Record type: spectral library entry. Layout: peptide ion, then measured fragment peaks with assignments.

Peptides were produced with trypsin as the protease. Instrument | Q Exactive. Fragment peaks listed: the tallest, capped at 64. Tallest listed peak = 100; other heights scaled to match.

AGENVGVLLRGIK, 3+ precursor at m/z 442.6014
101.071 17 a2
102.055 24 immonium E
104.053 4
120.081 20
129.065 28 b2
129.102 25 y1-H2O
130.086 12 y1-NH3
133.085 100
139.475 6
141.065 6
143.106 12
147.112 16 y1
151.096 10
155.081 12
157.096 4
159.076 7
166.085 9
177.111 32
183.076 9
186.123 25
187.071 16
187.131 8
195.122 18
197.240 4
199.180 14
214.117 7
220.416 5
226.082 5
231.158 7
233.579 5
244.092 7
247.959 4
280.969 5
300.020 7
321.082 7
344.389 7
344.437 5
350.248 4 y6^2
370.384 8
372.154 5 b4
382.171 5
399.437 9
399.782 5 y7^2
400.181 4 GENV internal
406.142 4
407.264 7
425.201 4
426.198 5
428.291 23 y8^2
432.046 5
473.314 4 y4
477.825 8 y9^2
534.847 8 y10^2
557.891 4
586.402 16 y5
590.858 4 y11-NH3^2
593.346 7
599.368 5 y11^2
627.879 12 y12^2
656.412 9
699.487 13 y6
798.554 4 y7
855.576 45 y8
954.639 5 y9
Confidence: confident

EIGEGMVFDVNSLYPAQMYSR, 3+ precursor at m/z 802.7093
101.071 8 immonium Q
102.055 4 a1
104.053 4 immonium M
119.049 4
120.081 18 immonium F
129.102 32
136.075 60 immonium Y
141.102 7 PA-CO internal
147.112 4
169.096 8 PA internal
175.118 7 y1
182.044 4
183.076 7
183.148 4
184.070 7 NS-H2O internal
187.071 14 GE internal
187.143 3
197.128 7
200.102 15 AQ internal
200.139 4
202.081 4 NS internal
211.143 5
214.118 3 VN internal
215.138 31 a2
225.122 4 b2-H2O
243.134 3 b2
244.092 5 GEG internal
362.170 4 VFD internal
425.213 5 y3
426.704 23 y7^2
428.191 3 PAQM internal
468.208 10 b5-H2O
508.234 7 y8^2
513.238 5
545.230 3
556.251 9 y4
563.244 3
599.247 9 b6-H2O
617.256 4 b6
684.311 7 y5
698.313 4 b7-H2O
716.327 5 b7
755.348 7 y6
793.396 4
835.371 5 y7-NH3
852.400 100 y7
905.492 3
906.483 5
968.491 3
975.512 3
976.518 8
977.518 13
1015.462 38 y8
1018.437 3
1067.560 5
1077.487 4 b10
1089.607 4
1090.604 8
1128.546 6 y9
1161.647 3
1215.576 4 y10
1260.551 4 b12-H2O
1276.681 4
1277.663 3
Confidence: confident